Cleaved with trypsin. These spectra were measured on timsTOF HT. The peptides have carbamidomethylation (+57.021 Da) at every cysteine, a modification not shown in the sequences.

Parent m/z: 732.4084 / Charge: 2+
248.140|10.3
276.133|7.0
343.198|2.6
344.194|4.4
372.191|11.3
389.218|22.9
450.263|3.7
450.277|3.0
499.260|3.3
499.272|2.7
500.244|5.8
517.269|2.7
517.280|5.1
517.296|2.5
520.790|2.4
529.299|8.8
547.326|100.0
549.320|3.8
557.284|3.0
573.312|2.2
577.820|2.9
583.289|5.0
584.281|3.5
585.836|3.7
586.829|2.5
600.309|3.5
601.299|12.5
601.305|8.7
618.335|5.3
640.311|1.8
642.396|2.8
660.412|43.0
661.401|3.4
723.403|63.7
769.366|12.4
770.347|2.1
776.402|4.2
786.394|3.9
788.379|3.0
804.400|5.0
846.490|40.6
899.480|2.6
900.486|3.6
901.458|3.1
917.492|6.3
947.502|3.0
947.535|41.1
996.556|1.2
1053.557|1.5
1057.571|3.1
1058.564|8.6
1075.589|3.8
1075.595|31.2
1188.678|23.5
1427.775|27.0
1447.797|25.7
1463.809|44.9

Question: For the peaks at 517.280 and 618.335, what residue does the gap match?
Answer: A residue mass of 101.048, that of threonine (T), matches the observed gap of 101.055.

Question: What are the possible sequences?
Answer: QFLQTWLPGFVK
Est. probability: 0.99
Alternative assignments: nothing close

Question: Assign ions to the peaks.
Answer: [(248.140, "a2"), (276.133, "b2"), (343.198, "int. LQT"), (372.191, "b3-NH3"), (389.218, "b3"), (450.277, "y4"), (499.272, "b4-H2O"), (500.244, "b4-NH3"), (517.280, "b4"), (529.299, "y9-H2O^2+"), (547.326, "y5"), (585.836, "y10-H2O^2+"), (600.309, "b5-H2O"), (601.299, "b5-NH3"), (618.335, "b5"), (660.412, "y6"), (723.403, "parent-H2O^2+"), (786.394, "b6-H2O"), (804.400, "b6"), (846.490, "y7"), (899.480, "b7-H2O"), (917.492, "b7"), (947.535, "y8"), (1053.557, "b9-H2O"), (1057.571, "y9-H2O"), (1058.564, "y9-NH3"), (1075.595, "y9"), (1188.678, "y10"), (1463.809, "parent")]

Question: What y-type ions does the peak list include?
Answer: y4, y5, y6, y7, y8, y9 and y10.

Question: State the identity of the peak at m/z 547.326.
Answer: m/z 547.326 = y5; the last 5 residues (PGFVK), charge 1+.

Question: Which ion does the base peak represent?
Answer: The peak at m/z 547.326 is y5: the last 5 residues (PGFVK), charge 1+.

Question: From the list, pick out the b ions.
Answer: b2, b3, b4, b5, b6 and b7.